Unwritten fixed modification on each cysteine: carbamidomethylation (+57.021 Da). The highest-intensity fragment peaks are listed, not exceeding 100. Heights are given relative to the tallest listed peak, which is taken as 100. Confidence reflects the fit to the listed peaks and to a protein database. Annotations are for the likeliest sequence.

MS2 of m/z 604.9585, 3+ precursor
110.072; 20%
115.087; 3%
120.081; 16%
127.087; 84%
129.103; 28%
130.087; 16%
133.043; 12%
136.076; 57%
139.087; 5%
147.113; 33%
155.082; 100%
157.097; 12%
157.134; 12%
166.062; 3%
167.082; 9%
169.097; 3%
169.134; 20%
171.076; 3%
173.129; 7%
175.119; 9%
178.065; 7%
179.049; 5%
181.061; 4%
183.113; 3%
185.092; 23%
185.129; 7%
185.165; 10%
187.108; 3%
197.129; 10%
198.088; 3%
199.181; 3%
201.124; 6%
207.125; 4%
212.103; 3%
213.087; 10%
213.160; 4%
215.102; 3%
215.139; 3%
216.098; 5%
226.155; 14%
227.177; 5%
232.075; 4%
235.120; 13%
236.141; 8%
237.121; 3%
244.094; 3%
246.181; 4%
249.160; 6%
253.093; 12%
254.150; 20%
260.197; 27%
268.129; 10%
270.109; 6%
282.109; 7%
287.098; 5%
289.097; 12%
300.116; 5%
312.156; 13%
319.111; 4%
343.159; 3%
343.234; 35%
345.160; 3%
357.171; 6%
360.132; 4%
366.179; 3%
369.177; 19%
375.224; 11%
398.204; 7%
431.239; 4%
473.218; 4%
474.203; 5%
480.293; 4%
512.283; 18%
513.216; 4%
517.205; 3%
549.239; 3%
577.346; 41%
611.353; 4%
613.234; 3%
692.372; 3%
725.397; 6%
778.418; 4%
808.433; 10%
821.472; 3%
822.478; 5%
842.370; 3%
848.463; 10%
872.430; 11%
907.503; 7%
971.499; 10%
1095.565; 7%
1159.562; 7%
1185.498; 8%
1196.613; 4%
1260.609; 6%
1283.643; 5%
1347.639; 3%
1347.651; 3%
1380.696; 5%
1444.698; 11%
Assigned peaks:
ion	m/z
imm H	110.072
a2	127.087
y1-H2O	129.103
y1-NH3	130.087
y1	147.113
b2	155.082
int. PS-CO	157.097
int. PS-H2O	167.082
int. PV-CO	169.134
int. PS	185.092
int. VD-CO	187.108
int. PV	197.129
int. DP	213.087
int. VD	215.102
a3	226.155
b3-H2O	236.141
int. HD	253.093
b3	254.150
y2	260.197
int. PVD	312.156
int. PSTG	343.159
int. HDL	366.179
b4	369.177
y3	375.224
int. PSTGM	474.203
y4	512.283
y5	611.353
y6	725.397
y7-CH4SO	808.433
b9	842.370
y7	872.430
y8-CH4SO	907.503
y8	971.499
y10-CH4SO	1095.565
y10	1159.562
b12-NH3	1185.498
y11-CH4SO	1196.613
y11	1260.609
y12-CH4SO	1283.643
y12	1347.639
y13-CH4SO	1380.696
y13	1444.698
Call: GPVDPSTGMVM[Oxidation]NVHDLK (confidence 0.99)
Mods: oxidation on M11; Chemical formula: C76H125N21O26S2; Error: -0.5 ppm; Species: Spodoptera frugiperda; Order not fixed by the main ion series: G1-P2, G8-M9

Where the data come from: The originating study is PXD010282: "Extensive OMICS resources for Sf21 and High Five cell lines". The study covers Spodoptera frugiperda and Trichoplusia ni. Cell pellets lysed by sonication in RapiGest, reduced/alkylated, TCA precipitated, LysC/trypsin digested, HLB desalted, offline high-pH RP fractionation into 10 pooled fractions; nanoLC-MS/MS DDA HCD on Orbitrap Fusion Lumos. The sample: strain: Sf21; material: cells; extract: tryptic peptides, high pH reversed-phase prefractionated; method: MaxQuant Andromeda peak list, HCD FTMS. Protein digestion was performed with trypsin. These are deconvoluted peaks, so an ion of higher charge, the precursor included, can appear at its 1+ m/z.